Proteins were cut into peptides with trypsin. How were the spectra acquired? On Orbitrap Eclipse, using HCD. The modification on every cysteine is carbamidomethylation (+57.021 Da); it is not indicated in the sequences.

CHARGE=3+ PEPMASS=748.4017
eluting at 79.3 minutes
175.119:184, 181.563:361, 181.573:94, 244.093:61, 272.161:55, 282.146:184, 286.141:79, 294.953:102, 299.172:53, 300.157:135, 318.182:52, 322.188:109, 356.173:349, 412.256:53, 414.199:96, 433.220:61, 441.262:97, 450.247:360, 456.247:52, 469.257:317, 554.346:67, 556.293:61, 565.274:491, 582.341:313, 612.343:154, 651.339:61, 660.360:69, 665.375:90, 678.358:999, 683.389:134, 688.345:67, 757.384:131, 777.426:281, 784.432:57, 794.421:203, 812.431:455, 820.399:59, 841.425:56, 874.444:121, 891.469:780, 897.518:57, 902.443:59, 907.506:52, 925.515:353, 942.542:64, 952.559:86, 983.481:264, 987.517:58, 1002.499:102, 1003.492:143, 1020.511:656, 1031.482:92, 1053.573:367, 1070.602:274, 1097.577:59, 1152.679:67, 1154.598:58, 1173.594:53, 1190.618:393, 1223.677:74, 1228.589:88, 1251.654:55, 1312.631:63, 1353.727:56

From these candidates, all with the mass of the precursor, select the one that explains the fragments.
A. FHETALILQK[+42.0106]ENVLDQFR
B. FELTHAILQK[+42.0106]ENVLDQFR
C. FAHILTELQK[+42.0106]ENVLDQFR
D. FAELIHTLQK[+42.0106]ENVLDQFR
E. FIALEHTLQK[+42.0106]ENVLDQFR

C, namely FAHILTELQK[+42.0106]ENVLDQFR.

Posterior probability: 99%
Peak identities:
* 175.119 = y1
* 244.093 = EN internal
* 272.161 = K[+42.0106]E-CO internal
* 282.146 = K[+42.0106]E-H2O internal
* 299.172 = QK[+42.0106] internal
* 300.157 = K[+42.0106]E internal
* 322.188 = y2
* 356.173 = b3
* 412.256 = LQK[+42.0106] internal
* 414.199 = K[+42.0106]EN internal
* 433.220 = y3-NH3
* 441.262 = a4
* 450.247 = y3
* 456.247 = ENVL internal
* 469.257 = b4
* 554.346 = a5
* 565.274 = y4
* 582.341 = b5
* 612.343 = b10²⁺
* 665.375 = b6-H2O
* 678.358 = y5
* 683.389 = b6
* 777.426 = y6
* 784.432 = a7
* 794.421 = b7-H2O
* 812.431 = b7
* 874.444 = y7-NH3
* 891.469 = y7
* 897.518 = a8
* 907.506 = b8-H2O
* 925.515 = b8
* 1002.499 = y8-H2O
* 1003.492 = y8-NH3
* 1020.511 = y8
* 1053.573 = b9
* 1173.594 = y9-NH3
* 1190.618 = y9
* 1223.677 = b10